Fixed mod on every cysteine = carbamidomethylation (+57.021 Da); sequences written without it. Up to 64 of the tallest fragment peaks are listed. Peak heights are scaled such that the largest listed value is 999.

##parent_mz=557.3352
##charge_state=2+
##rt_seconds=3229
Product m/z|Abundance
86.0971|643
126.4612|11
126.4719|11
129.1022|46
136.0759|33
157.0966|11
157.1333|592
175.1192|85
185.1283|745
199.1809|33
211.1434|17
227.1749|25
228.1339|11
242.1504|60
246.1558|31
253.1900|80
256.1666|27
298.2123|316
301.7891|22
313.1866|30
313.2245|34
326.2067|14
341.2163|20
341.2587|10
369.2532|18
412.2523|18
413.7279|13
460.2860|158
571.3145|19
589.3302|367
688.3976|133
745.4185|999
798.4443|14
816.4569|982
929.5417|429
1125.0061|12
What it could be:
- ALLAGVETLAR: high, 99%
Mods: none
Chemical formula: C49H88N14O15
Monoisotopic mass: 1112.6554 Da
Bond coverage: 8 of 10
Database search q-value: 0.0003
Source protein: Heat shock protein 60 (SMACR_02337, A0A8S8ZTK5)
Position in protein: 38-48
Taxon: Sordaria macrospora
Precursor neutral mass: 1112.656 Da
Termini: one end was not made by the enzyme
Peak annotations:
mz,ion
86.0971,imm. L/I
129.1022,internal GV-CO
157.0966,internal GV
157.1333,a2
175.1192,y1
185.1283,b2
199.1809,internal LL-CO
227.1749,internal LL
228.1339,internal AGV
242.1504,internal LAG
246.1558,y2
298.2123,b3
341.2163,internal LAGV
369.2532,b4
460.2860,y4
571.3145,y5-H2O
589.3302,y5
688.3976,y6
745.4185,y7
798.4443,y8-H2O
816.4569,y8
929.5417,y9

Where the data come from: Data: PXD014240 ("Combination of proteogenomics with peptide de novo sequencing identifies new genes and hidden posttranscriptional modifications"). Organism: Sordaria macrospora. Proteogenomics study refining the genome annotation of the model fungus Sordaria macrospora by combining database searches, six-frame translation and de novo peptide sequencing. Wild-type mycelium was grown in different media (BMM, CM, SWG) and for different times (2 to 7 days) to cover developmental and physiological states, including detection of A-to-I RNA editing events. Sample conditions: strain: R19027 (wild type); genotype: wild type; genome: PRJNA391581; material: mycelium; time: 7 days; medium: BMM liquid medium; method: trypsin digestion, pH 8. The protease here was trypsin.